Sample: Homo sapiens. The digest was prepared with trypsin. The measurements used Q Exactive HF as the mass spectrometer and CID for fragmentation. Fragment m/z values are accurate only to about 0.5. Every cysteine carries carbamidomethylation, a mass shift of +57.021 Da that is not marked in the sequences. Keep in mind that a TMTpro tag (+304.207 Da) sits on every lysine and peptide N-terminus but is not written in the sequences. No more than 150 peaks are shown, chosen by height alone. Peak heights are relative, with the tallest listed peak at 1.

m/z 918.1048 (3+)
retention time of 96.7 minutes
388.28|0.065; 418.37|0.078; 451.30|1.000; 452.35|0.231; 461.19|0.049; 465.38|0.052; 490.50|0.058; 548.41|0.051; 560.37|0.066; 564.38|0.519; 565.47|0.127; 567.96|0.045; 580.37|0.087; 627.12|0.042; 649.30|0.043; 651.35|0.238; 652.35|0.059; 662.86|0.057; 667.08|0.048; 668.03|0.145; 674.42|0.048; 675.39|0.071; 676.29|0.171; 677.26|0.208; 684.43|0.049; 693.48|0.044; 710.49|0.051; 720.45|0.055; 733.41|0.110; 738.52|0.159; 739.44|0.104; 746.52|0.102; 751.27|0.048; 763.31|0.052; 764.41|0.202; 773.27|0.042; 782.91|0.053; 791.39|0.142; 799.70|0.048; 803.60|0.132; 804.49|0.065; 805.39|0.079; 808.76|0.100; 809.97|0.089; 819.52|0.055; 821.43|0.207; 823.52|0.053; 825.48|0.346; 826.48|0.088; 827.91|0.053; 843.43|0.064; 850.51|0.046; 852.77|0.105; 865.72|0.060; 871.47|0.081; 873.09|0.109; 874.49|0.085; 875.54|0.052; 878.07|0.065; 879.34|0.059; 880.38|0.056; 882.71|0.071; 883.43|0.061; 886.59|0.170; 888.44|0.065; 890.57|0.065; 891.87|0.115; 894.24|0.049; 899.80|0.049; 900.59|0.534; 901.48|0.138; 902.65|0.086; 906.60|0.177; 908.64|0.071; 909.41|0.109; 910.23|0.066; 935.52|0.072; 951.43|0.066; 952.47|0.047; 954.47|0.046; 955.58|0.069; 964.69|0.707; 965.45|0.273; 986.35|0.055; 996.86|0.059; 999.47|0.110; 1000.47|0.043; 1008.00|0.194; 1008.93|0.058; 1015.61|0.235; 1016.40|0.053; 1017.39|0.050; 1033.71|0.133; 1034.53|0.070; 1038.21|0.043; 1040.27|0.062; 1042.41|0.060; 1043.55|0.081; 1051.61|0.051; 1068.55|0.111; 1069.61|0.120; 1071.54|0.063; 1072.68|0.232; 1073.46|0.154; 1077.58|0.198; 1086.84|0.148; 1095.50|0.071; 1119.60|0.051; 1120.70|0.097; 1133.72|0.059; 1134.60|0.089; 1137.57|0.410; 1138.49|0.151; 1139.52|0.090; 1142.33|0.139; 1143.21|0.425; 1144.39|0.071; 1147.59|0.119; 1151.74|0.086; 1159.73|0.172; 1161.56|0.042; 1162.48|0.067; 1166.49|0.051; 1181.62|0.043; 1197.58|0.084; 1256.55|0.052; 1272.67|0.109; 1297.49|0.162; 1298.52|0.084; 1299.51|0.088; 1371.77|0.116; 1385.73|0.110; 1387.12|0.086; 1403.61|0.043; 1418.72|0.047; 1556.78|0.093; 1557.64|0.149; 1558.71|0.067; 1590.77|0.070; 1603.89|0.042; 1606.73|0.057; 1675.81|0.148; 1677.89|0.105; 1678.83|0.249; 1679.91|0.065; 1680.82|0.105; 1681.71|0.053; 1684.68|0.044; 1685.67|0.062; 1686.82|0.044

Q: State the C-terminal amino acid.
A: K = lysine.

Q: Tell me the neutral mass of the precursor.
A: 2751.293 Da, where the mass equals 3 times (m/z − 1.00728).

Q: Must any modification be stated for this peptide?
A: Nope.

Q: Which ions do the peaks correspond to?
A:
451.30 y1 +K
564.38 y2 +L
651.35 y3 +S
738.52 y4 +S
825.48 y5 +S
954.47 y6 +E
1068.55 y7 +N
808.76 y11++
676.29 b3 +GQW
791.39 b4 +D
951.43 b5 +C
1137.57 b7 +SV
1297.49 b8 +C
1556.78 b10 +CV
1684.68 b11 +Q
964.69 b13++ +NE
1008.00 b14++ +S
1151.74 b17++ +SSL
452.35 y1 iso1
565.47 y2 iso1
652.35 y3 iso1
826.48 y5 iso1
952.47 b5 iso1
1138.49 b7 iso1
1298.52 b8 iso1

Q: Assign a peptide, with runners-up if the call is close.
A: GQWDCSVCCVQNESSSLK
Estimated confidence: very strong
Lower-ranked matches: none in contention

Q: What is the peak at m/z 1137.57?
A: You are looking at b7 at m/z 1137.57, which corresponds to the first 7 residues (GQWDCSV), charge 1+.

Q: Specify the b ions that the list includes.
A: b3, b4, b5, b7, b8, b10, b11, b13, b14 and b17.

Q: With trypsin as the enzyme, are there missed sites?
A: Count: 0.